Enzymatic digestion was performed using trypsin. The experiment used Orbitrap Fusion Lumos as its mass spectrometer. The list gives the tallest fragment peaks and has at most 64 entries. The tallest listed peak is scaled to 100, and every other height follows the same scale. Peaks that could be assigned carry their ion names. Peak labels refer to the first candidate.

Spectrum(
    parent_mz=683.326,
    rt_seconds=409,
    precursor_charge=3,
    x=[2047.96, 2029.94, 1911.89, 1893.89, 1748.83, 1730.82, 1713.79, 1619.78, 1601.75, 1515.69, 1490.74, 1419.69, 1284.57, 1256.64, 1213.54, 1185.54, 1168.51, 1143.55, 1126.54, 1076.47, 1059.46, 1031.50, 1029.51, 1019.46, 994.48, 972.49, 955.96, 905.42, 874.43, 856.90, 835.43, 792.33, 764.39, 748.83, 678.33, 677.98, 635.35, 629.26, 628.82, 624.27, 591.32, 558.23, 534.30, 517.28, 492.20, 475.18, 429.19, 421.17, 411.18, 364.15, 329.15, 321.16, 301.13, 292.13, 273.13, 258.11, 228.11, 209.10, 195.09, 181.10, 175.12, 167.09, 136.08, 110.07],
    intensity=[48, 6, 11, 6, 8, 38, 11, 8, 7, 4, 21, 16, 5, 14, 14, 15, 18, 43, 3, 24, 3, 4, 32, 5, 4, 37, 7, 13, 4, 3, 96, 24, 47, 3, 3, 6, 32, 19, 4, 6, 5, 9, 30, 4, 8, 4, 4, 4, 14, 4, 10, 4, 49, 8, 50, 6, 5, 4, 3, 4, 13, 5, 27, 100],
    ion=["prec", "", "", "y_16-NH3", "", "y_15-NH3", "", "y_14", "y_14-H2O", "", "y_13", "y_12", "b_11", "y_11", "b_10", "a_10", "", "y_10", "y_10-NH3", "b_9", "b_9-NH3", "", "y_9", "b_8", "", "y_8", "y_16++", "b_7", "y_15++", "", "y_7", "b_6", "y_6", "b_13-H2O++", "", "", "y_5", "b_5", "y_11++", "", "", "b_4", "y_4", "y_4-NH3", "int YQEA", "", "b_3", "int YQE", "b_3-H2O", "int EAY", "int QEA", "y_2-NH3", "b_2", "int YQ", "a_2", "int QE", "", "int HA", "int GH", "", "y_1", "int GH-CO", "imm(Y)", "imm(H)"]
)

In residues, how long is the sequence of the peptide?
Its length is 17 residues.

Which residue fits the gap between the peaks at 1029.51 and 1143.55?
The match is asparagine (N): gap 114.04, residue mass 114.04.

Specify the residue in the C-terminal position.
Arginine, symbol R.

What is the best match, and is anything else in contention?
HYQEAYLNGHAETPVYR
Confidence: confident, 99%

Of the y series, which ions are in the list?
y1, y4, y5, y6, y7, y8, y9, y10, y11, y12, y13, y14, y15 and y16.

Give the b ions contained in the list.
b2, b3, b4, b5, b6, b7, b8, b9, b10 and b11.

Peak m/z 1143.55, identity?
That peak, m/z 1143.55, is y_10: the last 10 residues (NGHAETPVYR), charge 1+.

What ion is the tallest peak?
The ion observed at m/z 110.07 is imm(H). It represents the immonium ion of histidine.